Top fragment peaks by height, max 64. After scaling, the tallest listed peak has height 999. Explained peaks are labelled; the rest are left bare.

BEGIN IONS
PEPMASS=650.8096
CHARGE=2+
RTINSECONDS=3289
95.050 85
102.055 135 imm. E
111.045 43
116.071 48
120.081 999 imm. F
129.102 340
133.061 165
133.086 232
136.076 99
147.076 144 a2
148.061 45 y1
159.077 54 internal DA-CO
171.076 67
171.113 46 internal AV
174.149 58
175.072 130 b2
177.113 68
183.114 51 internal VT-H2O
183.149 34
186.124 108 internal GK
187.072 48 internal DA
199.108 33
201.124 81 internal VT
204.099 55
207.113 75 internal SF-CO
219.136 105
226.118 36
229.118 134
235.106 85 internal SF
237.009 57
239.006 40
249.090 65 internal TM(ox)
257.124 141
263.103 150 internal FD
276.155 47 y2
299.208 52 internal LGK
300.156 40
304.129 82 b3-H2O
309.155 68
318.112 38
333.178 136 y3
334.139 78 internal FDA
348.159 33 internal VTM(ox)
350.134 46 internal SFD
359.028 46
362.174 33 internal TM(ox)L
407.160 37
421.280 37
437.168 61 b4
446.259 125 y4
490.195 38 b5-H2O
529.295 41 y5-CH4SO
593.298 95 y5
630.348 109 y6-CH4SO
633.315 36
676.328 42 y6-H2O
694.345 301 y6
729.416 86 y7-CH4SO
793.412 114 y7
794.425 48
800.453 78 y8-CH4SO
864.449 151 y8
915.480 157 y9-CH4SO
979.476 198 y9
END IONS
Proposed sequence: SSFDAVTM(ox)LGKE, almost certain
Precursor mass error: +2.3 ppm
Matched intensity: 66%
Cleavages seen: 10 of 11
Precursor neutral mass: 1299.605 Da
Stretches of unproven order: none

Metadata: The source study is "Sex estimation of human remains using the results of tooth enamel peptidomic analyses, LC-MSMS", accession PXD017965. The sample comes from Homo sapiens. Recorded for this sample: material: tooth enamel (archaeological remains). The spectra come from peptides that were not subjected to protease digestion. Run on Q Exactive.